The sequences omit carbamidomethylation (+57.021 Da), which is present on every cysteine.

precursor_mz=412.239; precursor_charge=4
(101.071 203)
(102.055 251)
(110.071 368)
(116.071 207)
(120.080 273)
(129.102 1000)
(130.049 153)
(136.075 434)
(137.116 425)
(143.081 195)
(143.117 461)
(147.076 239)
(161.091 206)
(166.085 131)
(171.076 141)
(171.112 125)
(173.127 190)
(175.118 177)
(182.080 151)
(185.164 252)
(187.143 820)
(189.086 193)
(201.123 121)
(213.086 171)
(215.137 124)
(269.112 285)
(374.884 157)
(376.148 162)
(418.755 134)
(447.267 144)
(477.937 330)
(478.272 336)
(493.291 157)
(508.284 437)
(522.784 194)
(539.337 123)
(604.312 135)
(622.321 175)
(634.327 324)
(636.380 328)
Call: TLIRPDGEKKAYVR
How sure: 90%
Alternatives: -
Matched intensity: 32%
Bond coverage: 5 of 13
Protein's organism: Homo sapiens
Interpreted peaks: a_2 at 187.143, y_4 at 508.284, immonium Y at 136.075, y_12 3+ M+1 at 478.272, y_12 3+ at 477.937, y_5 at 636.380, immonium E at 102.055, y_1 at 175.118, y_7 2+ at 447.267, b_2 at 215.137

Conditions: The sample analysed here came from Homo sapiens. Sample conditions: material: cell lysate; method: SILAC, Q Exactive; silac pair: MCF-10A vs MCF-7. Precursor fragmentation: HCD.